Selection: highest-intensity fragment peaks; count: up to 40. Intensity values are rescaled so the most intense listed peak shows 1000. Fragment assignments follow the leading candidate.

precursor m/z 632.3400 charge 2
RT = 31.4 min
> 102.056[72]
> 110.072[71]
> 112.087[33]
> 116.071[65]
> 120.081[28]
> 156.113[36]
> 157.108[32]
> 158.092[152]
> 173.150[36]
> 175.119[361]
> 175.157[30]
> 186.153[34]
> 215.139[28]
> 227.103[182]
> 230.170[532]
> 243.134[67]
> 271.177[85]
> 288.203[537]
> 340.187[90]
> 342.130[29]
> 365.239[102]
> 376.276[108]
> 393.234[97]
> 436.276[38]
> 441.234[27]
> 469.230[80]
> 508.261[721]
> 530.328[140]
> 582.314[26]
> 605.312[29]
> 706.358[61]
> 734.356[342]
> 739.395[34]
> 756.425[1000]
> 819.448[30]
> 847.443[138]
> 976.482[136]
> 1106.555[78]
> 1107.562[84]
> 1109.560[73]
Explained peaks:
175.12	y1 +R
288.20	y2 +L
530.33	y4 +LE
756.43	y6 +PE
393.23	b1 +[TMT6plex]-Y
508.26	b2 +D
605.31	b3 +P
734.36	b4 +E
847.44	b5 +L
976.48	b6 +E
157.11	y1-18
158.09	y1-17
271.18	y2-17
739.40	y6-17
365.24	a1
706.36	a4
819.45	a5
215.14	EL-28 internal
227.10	PE internal
243.13	EL internal
340.19	PEL internal
342.13	DPE internal
469.23	PELE internal
582.31	PELEL internal
102.06	imm. E
112.09	imm. R-17
230.17	whole tag
Proposed sequence: [TMT6plex]-YDPELELR
Assignment confidence: 0.99
Modifications: a TMT 6/10/11-plex tag on the N-terminus
Monoisotopic mass: 1262.6710 Da
Error: -4.4 ppm
Matched intensity: 88%
Backbone bonds with an ion: 7 of 7

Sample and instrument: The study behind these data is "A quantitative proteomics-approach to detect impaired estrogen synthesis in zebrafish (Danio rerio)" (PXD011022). Sample from Danio rerio. The sample: material: testis; time: 21 days exposure. Protein cleavage by trypsin. Measurements were performed with Q Exactive as the instrument.